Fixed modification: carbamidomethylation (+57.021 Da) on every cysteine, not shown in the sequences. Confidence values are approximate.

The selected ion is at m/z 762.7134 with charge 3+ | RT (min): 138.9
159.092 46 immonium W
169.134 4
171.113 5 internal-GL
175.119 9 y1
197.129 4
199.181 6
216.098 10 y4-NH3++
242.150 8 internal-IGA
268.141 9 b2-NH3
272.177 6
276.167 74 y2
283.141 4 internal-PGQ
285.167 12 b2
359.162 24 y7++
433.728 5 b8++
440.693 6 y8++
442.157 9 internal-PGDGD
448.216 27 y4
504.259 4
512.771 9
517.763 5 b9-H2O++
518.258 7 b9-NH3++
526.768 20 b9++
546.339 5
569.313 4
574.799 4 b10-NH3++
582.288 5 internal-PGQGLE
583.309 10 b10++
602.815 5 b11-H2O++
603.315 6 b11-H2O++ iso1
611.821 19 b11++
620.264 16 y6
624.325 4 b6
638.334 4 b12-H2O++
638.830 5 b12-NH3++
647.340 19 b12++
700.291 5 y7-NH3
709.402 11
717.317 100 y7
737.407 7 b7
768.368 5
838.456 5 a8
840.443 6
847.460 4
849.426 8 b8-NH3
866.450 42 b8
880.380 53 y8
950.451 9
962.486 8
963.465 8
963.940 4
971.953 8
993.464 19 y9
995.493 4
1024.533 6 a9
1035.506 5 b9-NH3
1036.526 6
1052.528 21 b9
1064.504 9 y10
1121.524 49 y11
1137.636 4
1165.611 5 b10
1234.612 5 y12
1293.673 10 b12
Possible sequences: {"QRPGQGLEWIGAIYPGDGDTR": "99%"}
Molecular formula: C100H152N30O32 | Calculated mass: 2285.1189 Da | Intensity explained: 86%

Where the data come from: Enzyme used for proteolysis: trypsin. The measurements used Q Exactive HF as the mass spectrometer and HCD for fragmentation.